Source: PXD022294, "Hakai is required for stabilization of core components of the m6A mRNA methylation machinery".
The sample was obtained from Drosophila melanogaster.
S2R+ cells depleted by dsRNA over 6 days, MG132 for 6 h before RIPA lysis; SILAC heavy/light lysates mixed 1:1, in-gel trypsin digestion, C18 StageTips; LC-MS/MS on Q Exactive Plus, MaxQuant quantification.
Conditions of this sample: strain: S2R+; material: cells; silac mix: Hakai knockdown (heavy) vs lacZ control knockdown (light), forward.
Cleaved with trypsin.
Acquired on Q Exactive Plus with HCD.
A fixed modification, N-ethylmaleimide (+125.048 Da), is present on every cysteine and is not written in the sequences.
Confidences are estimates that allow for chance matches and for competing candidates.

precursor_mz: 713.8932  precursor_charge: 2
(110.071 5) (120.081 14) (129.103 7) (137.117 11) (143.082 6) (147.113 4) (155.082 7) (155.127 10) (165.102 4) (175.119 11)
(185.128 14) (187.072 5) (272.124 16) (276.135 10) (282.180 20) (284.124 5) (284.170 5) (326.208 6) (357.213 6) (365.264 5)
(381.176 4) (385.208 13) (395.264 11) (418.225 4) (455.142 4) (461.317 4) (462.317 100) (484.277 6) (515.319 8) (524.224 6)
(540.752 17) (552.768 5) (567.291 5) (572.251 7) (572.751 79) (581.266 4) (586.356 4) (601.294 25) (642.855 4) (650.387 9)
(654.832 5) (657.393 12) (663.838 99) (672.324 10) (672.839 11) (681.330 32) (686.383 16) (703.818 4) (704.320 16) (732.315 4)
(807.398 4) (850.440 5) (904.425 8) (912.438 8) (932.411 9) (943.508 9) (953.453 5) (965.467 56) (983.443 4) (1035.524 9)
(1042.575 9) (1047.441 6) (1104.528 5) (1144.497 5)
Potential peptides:
#1 AAEIVK(+8.01)DDDPPIK(+8.01), 0.99
Mods: a heavy SILAC label on K6 and a heavy SILAC label on K13
Explained intensity: 31%
Cleavages seen: 9 of 12
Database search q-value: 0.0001
Order not shown by the fragments: P11-I12
Matched peaks:
mz,ion
155.127,y1
365.264,y3
462.317,y4
807.398,y7
943.508,y8
1042.575,y9
642.855,y11^2
143.082,b2
272.124,b3
385.208,b4
484.277,b5
850.440,b8
965.467,b9
137.117,y1-H2O
357.213,a4